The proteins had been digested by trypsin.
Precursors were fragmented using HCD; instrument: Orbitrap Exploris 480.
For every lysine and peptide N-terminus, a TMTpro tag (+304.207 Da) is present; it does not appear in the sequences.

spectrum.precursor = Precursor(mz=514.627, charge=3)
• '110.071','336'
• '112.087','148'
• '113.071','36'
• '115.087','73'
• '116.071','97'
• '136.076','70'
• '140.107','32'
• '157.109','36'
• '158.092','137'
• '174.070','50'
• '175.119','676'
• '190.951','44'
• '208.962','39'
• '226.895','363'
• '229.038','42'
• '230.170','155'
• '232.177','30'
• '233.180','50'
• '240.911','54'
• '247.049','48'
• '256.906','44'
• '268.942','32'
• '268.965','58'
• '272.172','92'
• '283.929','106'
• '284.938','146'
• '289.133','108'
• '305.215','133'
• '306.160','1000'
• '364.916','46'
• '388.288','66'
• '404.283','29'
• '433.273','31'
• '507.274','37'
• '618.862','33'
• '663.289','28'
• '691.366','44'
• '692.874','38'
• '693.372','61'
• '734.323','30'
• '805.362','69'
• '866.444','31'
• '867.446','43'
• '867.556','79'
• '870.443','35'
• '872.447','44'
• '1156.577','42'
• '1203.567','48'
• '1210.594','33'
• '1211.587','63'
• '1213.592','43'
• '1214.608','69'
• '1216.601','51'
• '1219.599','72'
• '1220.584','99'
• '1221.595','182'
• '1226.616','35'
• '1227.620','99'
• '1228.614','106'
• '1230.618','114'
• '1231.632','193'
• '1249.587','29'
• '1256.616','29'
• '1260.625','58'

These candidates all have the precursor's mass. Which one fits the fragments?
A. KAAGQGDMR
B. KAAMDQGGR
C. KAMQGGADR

Choice A (KAAGQGDMR). Matching the b and y ions to the spectrum gives 6 for A, 4 for B and 3 for C.

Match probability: 99%
Annotated peaks:
ion	m/z
y2+	306.160
y1+	175.119
immonium R-NH3	112.087
y1-NH3+	158.092
intact tag	305.215
y2-NH3+	289.133
y8+	805.362
y1-H2O+	157.109
b7++	618.862
y7+	734.323
y6+	663.289